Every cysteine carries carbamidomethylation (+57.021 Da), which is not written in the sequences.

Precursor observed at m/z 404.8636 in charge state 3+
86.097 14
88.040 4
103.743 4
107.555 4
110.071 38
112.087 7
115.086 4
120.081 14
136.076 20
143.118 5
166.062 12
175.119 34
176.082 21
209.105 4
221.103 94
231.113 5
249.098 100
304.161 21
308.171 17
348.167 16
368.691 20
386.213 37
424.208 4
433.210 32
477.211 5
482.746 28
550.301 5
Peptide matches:
- (-17.03)-QHVEFREER (99%)
Modifications: cyclisation to pyroglutamate on the N-terminus; Share of listed intensity explained: 67%; Cleavages seen: 5 of 8; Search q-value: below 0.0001; From protein: 50S ribosomal protein L33 (rpmG, A0ACD4B5S9); Location: 48-56; Measured neutral mass: 1211.569 Da; Order taken from the database: Q1-H2, F5-E7
Fragment matches:
y1	175.119
y2	304.161
y5^2+	368.691
y7^2+	482.746
b2	249.098
b3	348.167
b4	477.211
y6-H2O^2+	424.208
a2	221.103
imm(H)	110.071
imm(R-NH3)	112.087
imm(F)	120.081

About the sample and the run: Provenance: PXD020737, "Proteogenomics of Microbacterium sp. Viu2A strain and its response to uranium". The origin of the sample is Microbacterium sp. Sample details: strain: Viu2A. Proteins were digested with trypsin. Acquisition instrument: Q Exactive HF.